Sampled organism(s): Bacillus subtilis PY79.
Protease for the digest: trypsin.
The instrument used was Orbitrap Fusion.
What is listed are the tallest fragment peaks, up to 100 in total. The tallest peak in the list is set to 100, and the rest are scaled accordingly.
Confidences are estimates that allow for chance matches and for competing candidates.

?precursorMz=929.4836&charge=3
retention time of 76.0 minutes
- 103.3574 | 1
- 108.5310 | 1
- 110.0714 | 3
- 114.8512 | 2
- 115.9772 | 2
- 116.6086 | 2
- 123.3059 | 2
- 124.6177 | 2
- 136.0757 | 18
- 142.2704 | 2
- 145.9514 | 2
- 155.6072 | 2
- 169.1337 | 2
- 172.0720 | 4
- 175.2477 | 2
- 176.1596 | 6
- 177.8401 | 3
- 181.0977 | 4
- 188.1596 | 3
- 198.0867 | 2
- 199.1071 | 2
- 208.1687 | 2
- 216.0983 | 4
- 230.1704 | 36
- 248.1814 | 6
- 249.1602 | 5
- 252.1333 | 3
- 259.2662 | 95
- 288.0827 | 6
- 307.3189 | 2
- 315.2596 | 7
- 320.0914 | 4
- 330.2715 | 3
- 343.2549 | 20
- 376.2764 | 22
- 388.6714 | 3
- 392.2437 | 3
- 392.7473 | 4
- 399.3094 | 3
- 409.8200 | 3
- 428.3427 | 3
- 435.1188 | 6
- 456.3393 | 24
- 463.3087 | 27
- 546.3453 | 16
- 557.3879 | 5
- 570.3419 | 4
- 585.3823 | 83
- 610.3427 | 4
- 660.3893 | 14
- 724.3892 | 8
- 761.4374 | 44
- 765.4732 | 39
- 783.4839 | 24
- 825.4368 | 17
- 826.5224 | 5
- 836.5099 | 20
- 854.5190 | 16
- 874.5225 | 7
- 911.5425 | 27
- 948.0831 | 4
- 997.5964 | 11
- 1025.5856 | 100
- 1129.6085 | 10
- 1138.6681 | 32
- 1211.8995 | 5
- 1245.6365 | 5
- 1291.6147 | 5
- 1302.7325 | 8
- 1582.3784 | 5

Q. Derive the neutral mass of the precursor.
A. 2785.429 Da, from (m/z − 1.00728) × 3.

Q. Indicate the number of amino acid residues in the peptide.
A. Residues: 21.

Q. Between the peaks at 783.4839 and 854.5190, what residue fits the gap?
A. The separation is 71.0351, consistent with alanine (A) at residue mass 71.0371.

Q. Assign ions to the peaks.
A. [(376.28, "y1"), (463.31, "y2"), (610.34, "y3"), (724.39, "y4"), (825.44, "y5"), (343.25, "b1"), (456.34, "b2"), (585.38, "b3"), (783.48, "b5"), (854.52, "b6"), (911.54, "b7"), (1025.59, "b8"), (1138.67, "b9"), (546.35, "y3-CH4SO"), (660.39, "y4-CH4SO"), (761.44, "y5-CH4SO"), (874.52, "y6-CH4SO"), (765.47, "b5-H2O"), (836.51, "b6-H2O"), (315.26, "a1"), (428.34, "a2"), (557.39, "a3"), (826.52, "a6"), (997.60, "a8"), (172.07, "int. GN"), (181.10, "int. PT-H2O"), (198.09, "int. TN-H2O"), (199.11, "int. PT"), (216.10, "int. TN"), (288.08, "int. DGD"), (320.09, "int. GDM[+15.9949]"), (435.12, "int. DGDM[+15.9949]"), (136.08, "imm(Y)"), (230.17, "cleaved tag")]

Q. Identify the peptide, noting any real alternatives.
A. [+229.1629]-LIEPTAGNIYIDGDM[+15.9949]ITNM[+15.9949]SK[+229.1629] [very strong, 99%]

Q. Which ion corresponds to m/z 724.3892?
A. At m/z 724.3892 the ion is y4, which denotes the last 4 residues (NMSK), charge 1+.

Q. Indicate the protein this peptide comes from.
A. Glycine betaine transport ATP-binding protein OpuAA (opuAA, P46920), residues 82 to 102.

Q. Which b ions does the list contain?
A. b1, b2, b3, b5, b6, b7, b8 and b9.

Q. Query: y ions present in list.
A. y1, y2, y3, y4 and y5.